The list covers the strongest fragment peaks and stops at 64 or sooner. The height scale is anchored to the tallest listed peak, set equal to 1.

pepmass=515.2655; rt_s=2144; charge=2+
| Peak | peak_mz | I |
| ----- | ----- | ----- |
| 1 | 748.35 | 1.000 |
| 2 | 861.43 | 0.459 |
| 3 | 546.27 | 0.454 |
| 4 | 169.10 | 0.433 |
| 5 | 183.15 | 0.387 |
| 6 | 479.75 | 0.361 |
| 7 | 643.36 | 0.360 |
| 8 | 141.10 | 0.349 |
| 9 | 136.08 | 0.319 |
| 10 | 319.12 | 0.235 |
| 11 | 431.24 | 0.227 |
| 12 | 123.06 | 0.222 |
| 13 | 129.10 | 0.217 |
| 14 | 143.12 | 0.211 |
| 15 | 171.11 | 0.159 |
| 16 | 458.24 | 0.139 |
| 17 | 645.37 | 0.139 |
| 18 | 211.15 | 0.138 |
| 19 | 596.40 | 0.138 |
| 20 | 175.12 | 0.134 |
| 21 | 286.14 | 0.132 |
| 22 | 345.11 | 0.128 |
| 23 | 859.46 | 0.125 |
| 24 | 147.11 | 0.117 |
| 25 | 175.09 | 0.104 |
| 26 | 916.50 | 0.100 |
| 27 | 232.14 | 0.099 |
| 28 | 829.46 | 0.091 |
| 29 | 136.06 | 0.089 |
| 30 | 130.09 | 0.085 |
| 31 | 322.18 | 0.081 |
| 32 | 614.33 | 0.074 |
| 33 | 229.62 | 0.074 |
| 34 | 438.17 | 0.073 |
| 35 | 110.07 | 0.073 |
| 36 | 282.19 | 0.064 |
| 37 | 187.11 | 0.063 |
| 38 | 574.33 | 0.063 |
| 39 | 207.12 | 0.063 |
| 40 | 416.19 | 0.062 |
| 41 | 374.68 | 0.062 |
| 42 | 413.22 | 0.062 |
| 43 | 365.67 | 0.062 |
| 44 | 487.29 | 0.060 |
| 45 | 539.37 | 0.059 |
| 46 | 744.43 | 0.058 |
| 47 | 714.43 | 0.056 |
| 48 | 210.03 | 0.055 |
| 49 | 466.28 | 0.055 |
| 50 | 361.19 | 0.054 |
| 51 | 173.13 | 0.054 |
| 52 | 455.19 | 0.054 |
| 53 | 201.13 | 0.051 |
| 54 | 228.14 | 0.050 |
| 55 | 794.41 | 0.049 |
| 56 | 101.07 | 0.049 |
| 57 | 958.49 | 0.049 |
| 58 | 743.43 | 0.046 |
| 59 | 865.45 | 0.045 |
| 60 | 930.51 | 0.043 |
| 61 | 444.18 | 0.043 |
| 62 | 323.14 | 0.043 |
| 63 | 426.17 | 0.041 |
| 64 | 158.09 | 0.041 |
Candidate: APIW[Oxidation]DANAR [90%]
Modified residues: oxidation on W4
Formula: C45H68N14O14
Measured neutral mass: 1028.516 Da
Residues whose order the peaks leave open: A6-A8
Annotated peaks: 748.35 -> y6 | 861.43 -> y7 | 546.27 -> y5 | 169.10 -> b2 | 183.15 -> internal PI-CO | 479.75 -> y8++ | 141.10 -> a2 | 431.24 -> y4 | 211.15 -> internal PI | 175.12 -> y1 | 282.19 -> b3 | 374.68 -> y6++ | 413.22 -> internal PIW[Oxidation] | 365.67 -> y6-H2O++ | 958.49 -> y8 | 158.09 -> y1-NH3

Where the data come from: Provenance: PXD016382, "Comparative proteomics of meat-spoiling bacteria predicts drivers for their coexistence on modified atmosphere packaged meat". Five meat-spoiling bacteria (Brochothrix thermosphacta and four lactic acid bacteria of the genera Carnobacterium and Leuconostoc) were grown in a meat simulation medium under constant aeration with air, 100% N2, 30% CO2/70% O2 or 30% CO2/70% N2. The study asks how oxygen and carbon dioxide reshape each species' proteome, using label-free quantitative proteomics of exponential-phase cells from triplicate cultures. Experimental condition: material: bacterial cells; medium: meat simulation medium; time: exponential growth phase. The protein sample was treated with trypsin for digestion. Instrument and fragmentation method: Q Exactive HF-X, HCD.